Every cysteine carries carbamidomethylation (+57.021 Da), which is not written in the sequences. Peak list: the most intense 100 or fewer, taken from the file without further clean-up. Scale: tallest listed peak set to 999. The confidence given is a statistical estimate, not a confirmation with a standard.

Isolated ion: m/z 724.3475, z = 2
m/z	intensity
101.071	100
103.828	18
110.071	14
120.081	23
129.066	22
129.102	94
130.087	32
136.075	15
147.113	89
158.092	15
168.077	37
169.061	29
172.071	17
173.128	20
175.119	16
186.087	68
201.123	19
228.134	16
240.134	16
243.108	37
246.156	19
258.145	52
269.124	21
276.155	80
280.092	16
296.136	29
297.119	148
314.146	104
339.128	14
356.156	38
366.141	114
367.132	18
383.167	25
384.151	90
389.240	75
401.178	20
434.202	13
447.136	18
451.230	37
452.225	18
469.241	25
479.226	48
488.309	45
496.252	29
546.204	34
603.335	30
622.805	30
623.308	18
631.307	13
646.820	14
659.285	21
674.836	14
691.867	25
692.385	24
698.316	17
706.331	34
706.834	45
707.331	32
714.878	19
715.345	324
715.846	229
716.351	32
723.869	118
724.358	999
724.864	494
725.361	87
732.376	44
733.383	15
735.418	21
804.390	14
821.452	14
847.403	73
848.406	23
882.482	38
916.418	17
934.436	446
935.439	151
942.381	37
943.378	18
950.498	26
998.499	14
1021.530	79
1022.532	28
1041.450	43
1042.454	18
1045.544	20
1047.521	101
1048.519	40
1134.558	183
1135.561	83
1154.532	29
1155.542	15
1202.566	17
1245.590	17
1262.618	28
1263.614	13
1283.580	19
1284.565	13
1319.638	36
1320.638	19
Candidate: QGQSISDEDVIEK
ID confidence: 99%
Modifications: none
Theoretical neutral mass: 1446.6838 Da
Source protein: D-alanine--D-alanine ligase (ddl, A0AB37M5Z0)
Species: Bacteroides intestinalis
Precursor neutral mass: 1446.680 Da
Residues whose order the peaks leave open: none
Annotated peaks:
- 147.113: y1
- 276.155: y2
- 389.240: y3
- 488.309: y4
- 603.335: y5
- 732.376: y6
- 847.403: y7
- 934.436: y8
- 1047.521: y9
- 1134.558: y10
- 1262.618: y11
- 1319.638: y12
- 186.087: b2
- 314.146: b3
- 401.178: b4
- 129.102: y1-H2O
- 130.087: y1-NH3
- 258.145: y2-H2O
- 916.418: y8-H2O
- 1245.590: y11-NH3
- 622.805: y11-H2O²⁺
- 168.077: b2-H2O
- 169.061: b2-NH3
- 296.136: b3-H2O
- 297.119: b3-NH3
- 383.167: b4-H2O
- 384.151: b4-NH3
- 496.252: b5-H2O
- 698.316: b7-H2O
- 942.381: b9-H2O
- 1041.450: b10-H2O
- 1154.532: b11-H2O
- 1283.580: b12-H2O
- 1284.565: b12-NH3
- 101.071: a1
- 158.092: a2
- 715.345: precursor-H2O²⁺
- 173.128: internal SI-CO
- 201.123: internal SI
- 447.136: internal SDED
- 623.308: y11-H2O²⁺ 13C
- 715.846: precursor-H2O²⁺ 13C
- 716.351: precursor-H2O²⁺ 13C2
- 733.383: y6 13C
- 848.406: y7 13C
- 935.439: y8 13C
- 943.378: b9-H2O 13C
- 1042.454: b10-H2O 13C
- 1048.519: y9 13C
- 1135.561: y10 13C
- 1155.542: b11-H2O 13C
- 1263.614: y11 13C
- 1320.638: y12 13C
Likely also present: GNAAIAEEFGKNVK, charge 2, m/z 724.38; its peaks: b2 172.071, b3 243.108, y7 821.452, y8 950.498, y9 1021.530

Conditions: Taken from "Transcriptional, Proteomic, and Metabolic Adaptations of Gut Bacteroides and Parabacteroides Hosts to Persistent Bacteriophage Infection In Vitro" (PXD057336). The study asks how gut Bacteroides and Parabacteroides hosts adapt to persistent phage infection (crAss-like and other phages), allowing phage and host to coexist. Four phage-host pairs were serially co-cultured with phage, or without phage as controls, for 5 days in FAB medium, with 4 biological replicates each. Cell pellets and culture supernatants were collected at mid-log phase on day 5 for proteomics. The sample was digested using trypsin. MS instrument: Orbitrap Exploris 480 | fragmentation: HCD.